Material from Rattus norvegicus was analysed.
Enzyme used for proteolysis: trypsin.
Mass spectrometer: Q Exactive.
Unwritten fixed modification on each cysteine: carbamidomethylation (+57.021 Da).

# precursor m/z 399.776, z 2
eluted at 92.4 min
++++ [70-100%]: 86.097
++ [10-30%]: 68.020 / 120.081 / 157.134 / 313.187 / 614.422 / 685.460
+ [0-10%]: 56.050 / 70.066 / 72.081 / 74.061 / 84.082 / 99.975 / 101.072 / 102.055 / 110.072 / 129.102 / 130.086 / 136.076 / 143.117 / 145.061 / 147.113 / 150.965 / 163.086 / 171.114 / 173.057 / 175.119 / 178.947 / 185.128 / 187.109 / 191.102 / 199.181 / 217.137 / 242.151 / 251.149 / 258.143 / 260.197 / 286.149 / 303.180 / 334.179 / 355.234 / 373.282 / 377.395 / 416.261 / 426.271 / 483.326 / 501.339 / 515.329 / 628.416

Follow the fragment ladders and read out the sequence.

Precursor m/z 399.776, charge 2+, neutral mass 797.537 Da.

y ions, from the C-terminus, starting at water plus a proton (19.018):
y1 147.113: +128.095 = K
y2 260.197: +113.084 = L/I
y3 373.282: +113.085 = L/I
y4 501.339: +128.057 = Q
y5 614.422: +113.083 = L/I
y6 685.460: +71.038 = A
From the final y ion to the whole peptide (MH+): 113.08 = L/I

b-ion ladder, read starting at the N-terminus, from a single proton (1.007):
b2 185.128: +184.121 = possibly A + L/I (order not shown)
b4 426.271: +241.143 = possibly L/I + Q (order not shown)
From the final b ion to the full peptide (MH+, water subtracted): 354.26 = a gap that this step does not resolve

The match is LAIQLLK (calculated mass 797.537 Da). The masses do not tell L from I, so that choice is not read from the ladders.

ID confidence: strong, 85%
Competing matches: LAIQILK - very weak, 5%; LALQILK - very weak, 5%
Annotated peaks (best match): 147.11 = y1 | 260.20 = y2 | 373.28 = y3 | 501.34 = y4 | 614.42 = y5 | 685.46 = y6 | 185.13 = b2 | 426.27 = b4 | 129.10 = y1-18 | 130.09 = y1-17 | 483.33 = y4-18 | 157.13 = a2 | 242.15 = IQ internal | 313.19 = AIQ internal | 355.23 = IQL internal | 84.08 = imm. K-17 | 86.10 = imm. L/I | 101.07 = imm. Q